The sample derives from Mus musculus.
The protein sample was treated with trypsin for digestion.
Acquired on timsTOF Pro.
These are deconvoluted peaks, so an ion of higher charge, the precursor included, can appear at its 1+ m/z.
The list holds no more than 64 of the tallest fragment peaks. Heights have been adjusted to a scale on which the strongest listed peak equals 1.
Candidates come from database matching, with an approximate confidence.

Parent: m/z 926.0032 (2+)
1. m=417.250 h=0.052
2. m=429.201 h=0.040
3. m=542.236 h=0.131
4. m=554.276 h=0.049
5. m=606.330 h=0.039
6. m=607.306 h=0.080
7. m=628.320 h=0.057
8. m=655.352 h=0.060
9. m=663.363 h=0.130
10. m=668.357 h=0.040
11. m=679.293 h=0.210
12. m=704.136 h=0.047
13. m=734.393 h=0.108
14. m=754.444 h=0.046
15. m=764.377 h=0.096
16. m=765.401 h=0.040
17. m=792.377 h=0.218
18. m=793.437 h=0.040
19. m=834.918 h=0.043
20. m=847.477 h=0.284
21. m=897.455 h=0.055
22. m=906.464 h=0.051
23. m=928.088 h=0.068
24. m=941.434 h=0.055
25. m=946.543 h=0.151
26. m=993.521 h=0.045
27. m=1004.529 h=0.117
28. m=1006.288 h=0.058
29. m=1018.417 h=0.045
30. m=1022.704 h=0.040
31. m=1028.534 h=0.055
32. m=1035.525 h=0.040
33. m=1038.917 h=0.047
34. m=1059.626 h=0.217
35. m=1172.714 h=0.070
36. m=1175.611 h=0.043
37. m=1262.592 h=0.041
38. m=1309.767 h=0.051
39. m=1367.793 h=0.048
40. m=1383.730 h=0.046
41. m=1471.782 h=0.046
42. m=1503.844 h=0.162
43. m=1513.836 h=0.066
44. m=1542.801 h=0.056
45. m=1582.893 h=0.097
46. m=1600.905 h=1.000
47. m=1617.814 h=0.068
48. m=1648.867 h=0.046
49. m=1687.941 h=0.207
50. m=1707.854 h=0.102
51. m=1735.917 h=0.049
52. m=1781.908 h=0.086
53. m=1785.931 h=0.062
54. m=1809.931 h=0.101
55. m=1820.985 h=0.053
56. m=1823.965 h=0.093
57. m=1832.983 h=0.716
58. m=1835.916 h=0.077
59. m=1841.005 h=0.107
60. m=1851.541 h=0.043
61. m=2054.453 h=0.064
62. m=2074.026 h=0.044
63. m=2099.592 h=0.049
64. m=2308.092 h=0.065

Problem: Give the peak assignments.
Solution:
- 606.330: y5
- 663.363: y6 +G
- 734.393: y7 +A
- 847.477: y8 +L
- 946.543: y9 +V
- 1059.626: y10 +L
- 1172.714: y11 +I
- 1309.767: y12 +H
- 1503.844: y14 +HG
- 1600.905: y15 +P
- 1687.941: y16 +S
- 542.236: b5
- 679.293: b6 +H
- 792.377: b7 +I
- 1004.529: b9 +LV
- 764.377: a7
- 429.201: int PHGH

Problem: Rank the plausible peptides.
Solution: YSPHGHILVLAGFGNLR, probability 99%

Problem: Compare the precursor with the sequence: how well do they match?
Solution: Referenced to the computed m/z of 926.0048, the error is -1.8 ppm.